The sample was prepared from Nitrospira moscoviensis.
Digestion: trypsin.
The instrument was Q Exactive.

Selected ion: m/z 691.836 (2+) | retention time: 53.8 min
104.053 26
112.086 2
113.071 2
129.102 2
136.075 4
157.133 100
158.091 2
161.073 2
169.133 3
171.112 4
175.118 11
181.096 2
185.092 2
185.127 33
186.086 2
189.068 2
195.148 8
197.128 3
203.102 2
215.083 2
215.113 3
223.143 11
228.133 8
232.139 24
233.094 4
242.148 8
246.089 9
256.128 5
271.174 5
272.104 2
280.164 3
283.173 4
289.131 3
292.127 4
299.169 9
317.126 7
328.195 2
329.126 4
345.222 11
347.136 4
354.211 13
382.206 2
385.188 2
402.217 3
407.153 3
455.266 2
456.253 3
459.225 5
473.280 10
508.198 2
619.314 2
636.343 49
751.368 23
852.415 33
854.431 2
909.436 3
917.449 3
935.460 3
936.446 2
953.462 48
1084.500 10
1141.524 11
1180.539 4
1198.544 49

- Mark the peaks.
  a2 = 157.133 | y5 = 636.343 | y11 = 1198.544 | y8 = 953.462 | y7 = 852.415 | b2 = 185.127 | immonium M = 104.053 | y2 = 232.139 | y6 = 751.368 | y10 = 1141.524 | y3 = 345.222 | y1 = 175.118 | y9 = 1084.500 | y4 = 473.280 | b4 = 299.169 | int GGM = 246.089 | int LGG = 228.133 | b3 = 242.148 | a4 = 271.174 | int MT = 233.094 | int GGMT = 347.136 | int LG = 171.112 | int YQ = 292.127 | immonium Y = 136.075 | y11-H2O = 1180.539 | y2-NH3 = 215.113 | y8-H2O = 935.460 | int DYQ = 407.153 | y4-NH3 = 456.253 | int TT-H2O = 185.092 | immonium R-NH3 = 112.086 | y1-NH3 = 158.091 | int MT-H2O = 215.083 | y4-H2O = 455.266 | y3-NH3 = 328.195 | y5-NH3 = 619.314 | int GM = 189.068 | int TDYQ = 508.198 | int GM-CO = 161.073 | int TT = 203.102

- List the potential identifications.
  ALGGMTTDYQIGR (firm, 99%)

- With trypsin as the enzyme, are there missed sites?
  No, none.

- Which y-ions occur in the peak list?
  y1, y2, y3, y4, y5, y6, y7, y8, y9, y10 and y11.

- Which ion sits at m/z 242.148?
  The ion b3 accounts for m/z 242.148: the first 3 residues (ALG), charge 1+.

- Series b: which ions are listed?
  b2, b3 and b4.